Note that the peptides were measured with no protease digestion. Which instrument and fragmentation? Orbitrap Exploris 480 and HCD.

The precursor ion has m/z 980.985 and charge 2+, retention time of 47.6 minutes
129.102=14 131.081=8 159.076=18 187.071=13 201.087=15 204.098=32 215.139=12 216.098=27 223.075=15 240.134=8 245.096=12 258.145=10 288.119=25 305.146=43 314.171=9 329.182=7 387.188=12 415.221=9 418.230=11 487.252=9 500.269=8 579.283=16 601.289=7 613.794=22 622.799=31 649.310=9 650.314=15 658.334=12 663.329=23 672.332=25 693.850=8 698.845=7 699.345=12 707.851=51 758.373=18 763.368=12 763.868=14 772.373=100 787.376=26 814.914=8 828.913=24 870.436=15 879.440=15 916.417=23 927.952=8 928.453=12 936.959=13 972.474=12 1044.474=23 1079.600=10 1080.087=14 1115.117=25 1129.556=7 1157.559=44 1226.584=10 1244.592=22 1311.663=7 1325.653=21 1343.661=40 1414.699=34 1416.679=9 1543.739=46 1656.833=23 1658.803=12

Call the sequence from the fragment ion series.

For precursor m/z 980.985 and charge 2+: neutral mass 1959.955 Da.

y ladder, read from the C-terminal end, beginning with water plus a proton (19.018):
y2 204.098: +185.080 = possibly A + N, or G + Q
y3 305.146: +101.048 = T
y4 418.230: +113.084 = L/I
y? 1311.663: +893.433 = residues left unassigned
The gap from the last y ion to the whole peptide (MH+) is 649.30, which corresponds to residues left unassigned

b series, reading in from the N-terminus, initial value a proton (1.007):
b2 159.076: +158.069 = possibly A + S, or G + T
b3 288.119: +129.043 = E
b5 487.252: +199.133 = possibly A + K
b6 650.314: +163.062 = Y
b7 787.376: +137.062 = H
b8 916.417: +129.041 = E
b9 1044.474: +128.057 = Q
b10 1157.559: +113.085 = L/I
b11 1244.592: +87.033 = S
b12 1343.661: +99.069 = V
b13 1414.699: +71.038 = A
b14 1543.739: +129.040 = E
b15 1656.833: +113.094 = L/I
Mass difference, last b ion to MH+ minus H2O: 286.12 = residues left unassigned

From these steps alone: (158.069 Da)E(199.133 Da)YHEQLSVAELT(185.080 Da). Read L as L or I.

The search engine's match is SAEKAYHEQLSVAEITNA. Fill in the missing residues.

SA weighs 158.069, for the gap of 158.069.
KA weighs 199.132, for the gap of 199.133.
NA weighs 185.080, for the gap of 185.080.
The whole peptide comes to 1959.954 Da, against 1959.955 measured.

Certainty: near certain
What each peak is: a2 = 131.081, b2 = 159.076, y2-NH3 = 187.071, int(AE) = 201.087, y2 = 204.098, int(IT) = 215.139, int(TN) = 216.098, int(EK-H2O) = 240.134, int(EK) = 258.145, b3 = 288.119, y3 = 305.146, int(AEI) = 314.171, int(AEK) = 329.182, int(SVAE) = 387.188, int(AEIT) = 415.221, y4 = 418.230, b5 = 487.252, b10++ = 579.283, y6-NH3 = 601.289, b11-H2O++ = 613.794, b11++ = 622.799, b6 = 650.314, b12-H2O++ = 663.329, b12++ = 672.332, b13-H2O++ = 698.845, b13-NH3++ = 699.345, b13++ = 707.851, b14-H2O++ = 763.368, b14-H2O++ M+1 = 763.868, b14++ = 772.373, b7 = 787.376, b15++ = 828.913, b16-H2O++ = 870.436, b16++ = 879.440, b8 = 916.417, b17-NH3++ = 927.952, b17-NH3++ M+1 = 928.453, p-NH3++ = 972.474, b9 = 1044.474, b10 = 1157.559, b11-H2O = 1226.584, b11 = 1244.592, y12 = 1311.663, b12-H2O = 1325.653, b12 = 1343.661, b13 = 1414.699, b14 = 1543.739, b15 = 1656.833